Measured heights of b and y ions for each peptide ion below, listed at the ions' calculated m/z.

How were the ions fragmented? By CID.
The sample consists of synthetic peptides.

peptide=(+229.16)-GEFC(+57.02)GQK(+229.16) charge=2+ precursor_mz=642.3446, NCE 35
287.192(250) "b_1+"
376.276(649) "y_1+"
416.234(819) "b_2+"
434.731(10) "y_5++"
499.252(40) "y_6++"
504.334(140) "y_2+"
561.356(460) "y_3+"
563.303(539) "b_3+"
721.386(519) "y_4+"
723.333(280) "b_4+"
780.355(170) "b_5+"
868.455(999) "y_5+"
908.413(539) "b_6+"
997.497(200) "y_6+"

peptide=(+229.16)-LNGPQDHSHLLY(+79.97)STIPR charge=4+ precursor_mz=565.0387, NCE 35
175.119(30) "y_1+"
272.172(330) "y_2+"
343.254(30) "b_1+"
385.256(190) "y_3+"
405.874(120) "b_9+++"
408.686(20) "y_6++"
443.568(400) "b_10+++"
457.297(110) "b_2+"
465.228(340) "y_7++"
468.566(180) "y_11+++"
481.263(320) "b_11+++"
486.303(230) "y_4+"
496.262(160) "b_7++"
506.908(40) "y_12+++"
514.319(230) "b_3+"
521.770(150) "y_8++"
539.778(120) "b_8++"
549.594(170) "y_13+++"
573.336(440) "y_5+"
581.945(100) "y_14+++"
590.300(80) "y_9++"
591.284(120) "b_13+++"
600.952(120) "y_15+++"
608.307(619) "b_9++"
611.371(20) "b_4+"
624.966(40) "b_14+++"
633.816(80) "y_10++"
638.967(30) "y_16+++"
662.661(20) "b_15+++"
664.849(999) "b_10++"
695.012(40) "b_16+++"
702.345(180) "y_11++"
721.391(350) "b_11++"
739.430(40) "b_5+"
759.859(230) "y_12++"
816.365(659) "y_6+"
842.906(80) "b_12++"
854.457(130) "b_6+"
872.414(20) "y_14++"
886.422(20) "b_13++"
929.449(130) "y_7+"
991.516(20) "b_7+"
1042.533(30) "y_8+"
1078.548(20) "b_8+"
1179.592(10) "y_9+"

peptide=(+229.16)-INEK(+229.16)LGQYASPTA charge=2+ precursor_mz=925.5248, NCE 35
288.155(30) "y_3+"
343.254(20) "b_1+"
375.187(20) "y_4+"
457.297(10) "b_2+"
557.355(30) "b_6++"
586.340(40) "b_3+"
609.288(10) "y_6+"
621.385(210) "b_7++"
702.916(340) "b_8++"
737.346(30) "y_7+"
738.435(559) "b_9++"
781.951(999) "b_10++"
794.368(10) "y_8+"
830.477(40) "b_11++"
881.001(130) "b_12++"
907.452(100) "y_9+"
943.598(40) "b_4+"
1056.682(60) "b_5+"
1113.703(30) "b_6+"
1241.762(50) "b_7+"
1264.710(50) "y_10+"
1393.752(10) "y_11+"
1404.825(30) "b_8+"
1475.862(80) "b_9+"
1507.795(20) "y_12+"
1562.894(120) "b_10+"

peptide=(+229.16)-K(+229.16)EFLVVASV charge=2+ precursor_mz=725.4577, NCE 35
474.292(30) "y_5+"
488.815(190) "b_4++"
538.349(420) "b_5++"
587.884(899) "b_6++"
623.402(999) "b_7++"
666.918(509) "b_8++"
863.539(20) "b_3+"
976.623(30) "b_4+"
1075.692(70) "b_5+"
1174.760(30) "b_6+"
1245.797(10) "b_7+"

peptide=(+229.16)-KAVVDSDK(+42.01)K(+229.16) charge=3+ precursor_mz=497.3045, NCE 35
188.642(30) "y_1++"
215.155(30) "b_2++"
264.689(30) "b_3++"
273.694(200) "y_2++"
314.223(150) "b_4++"
331.208(130) "y_3++"
358.265(40) "b_1+"
371.737(190) "b_5++"
374.724(310) "y_4++"
376.276(989) "y_1+"
415.253(160) "b_6++"
429.302(80) "b_2+"
432.237(430) "y_5++"
472.766(440) "b_7++"
481.771(220) "y_6++"
528.371(390) "b_3+"
531.306(30) "y_7++"
546.381(360) "y_2+"
557.819(999) "b_8++"
566.824(30) "y_8++"
627.439(460) "b_4+"
661.408(150) "y_3+"
742.466(200) "b_5+"
748.440(90) "y_4+"
829.498(60) "b_6+"
863.467(60) "y_5+"
944.525(40) "b_7+"
962.536(20) "y_6+"

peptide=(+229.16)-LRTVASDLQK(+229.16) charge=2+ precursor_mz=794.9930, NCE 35
343.254(20) "b_1+"
376.276(190) "y_1+"
486.787(30) "b_7++"
499.355(50) "b_2+"
504.334(60) "y_2+"
600.403(20) "b_3+"
607.359(30) "b_9++"
617.418(959) "y_3+"
623.869(20) "y_9++"
699.471(30) "b_4+"
732.445(70) "y_4+"
770.509(40) "b_5+"
819.477(40) "y_5+"
857.541(30) "b_6+"
890.514(50) "y_6+"
972.568(999) "b_7+"
989.583(50) "y_7+"
1085.652(40) "b_8+"
1090.631(110) "y_8+"
1213.710(120) "b_9+"